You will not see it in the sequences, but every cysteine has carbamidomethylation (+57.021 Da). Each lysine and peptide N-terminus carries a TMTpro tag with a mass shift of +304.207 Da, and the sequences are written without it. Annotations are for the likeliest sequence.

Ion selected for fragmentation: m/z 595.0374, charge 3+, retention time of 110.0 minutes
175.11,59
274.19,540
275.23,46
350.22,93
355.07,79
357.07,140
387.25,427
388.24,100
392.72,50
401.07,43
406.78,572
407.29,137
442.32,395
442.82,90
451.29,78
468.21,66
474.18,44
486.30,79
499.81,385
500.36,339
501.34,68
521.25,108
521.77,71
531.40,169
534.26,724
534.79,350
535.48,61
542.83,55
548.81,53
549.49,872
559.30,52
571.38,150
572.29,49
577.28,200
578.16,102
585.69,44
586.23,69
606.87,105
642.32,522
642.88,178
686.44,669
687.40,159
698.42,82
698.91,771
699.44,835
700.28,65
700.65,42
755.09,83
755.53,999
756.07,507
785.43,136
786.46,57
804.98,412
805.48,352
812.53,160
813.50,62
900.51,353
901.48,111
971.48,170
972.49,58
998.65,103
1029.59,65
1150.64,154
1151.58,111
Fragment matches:
  175.11 y1
  274.19 y2
  350.22 b4++
  387.25 y3
  388.24 y3 M+1
  486.30 y9++
  499.81 b7++
  500.36 y4
  501.34 y4 M+1
  531.40 b2
  542.83 y10++
  549.49 b8++
  571.38 y5
  572.29 y5 M+1
  606.87 b9++
  642.32 b10++
  686.44 y6
  687.40 y6 M+1
  698.91 b11++
  699.44 b4
  700.28 b4 M+1
  755.53 b12++
  785.43 y7
  786.46 y7 M+1
  804.98 b13++
  812.53 b5
  813.50 b5 M+1
  900.51 y8
  901.48 y8 M+1
  971.48 y9
  972.49 y9 M+1
  998.65 b7
Matches: {"LLPAIADVDAILVR": "99%"}
PTMs: only the fixed ones | Molecular formula: C76[13C]7H144N18[15N]2O22 | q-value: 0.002 | Measured neutral mass: 1782.090 Da | Termini: one end was not made by the enzyme

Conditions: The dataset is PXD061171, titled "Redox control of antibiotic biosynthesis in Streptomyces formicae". Sample source (organism): Streptomyces formicae. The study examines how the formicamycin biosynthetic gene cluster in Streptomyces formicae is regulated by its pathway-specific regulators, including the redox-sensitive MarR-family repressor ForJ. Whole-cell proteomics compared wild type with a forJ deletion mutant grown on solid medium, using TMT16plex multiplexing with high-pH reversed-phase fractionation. Sample details: material: whole-cell biomass; medium: SFM agar; time: 5 days growth. Enzyme: trypsin. The peptide ions were fragmented by CID; the mass spectrometer was Orbitrap Eclipse. Expect fragment mass errors of up to 0.5 m/z.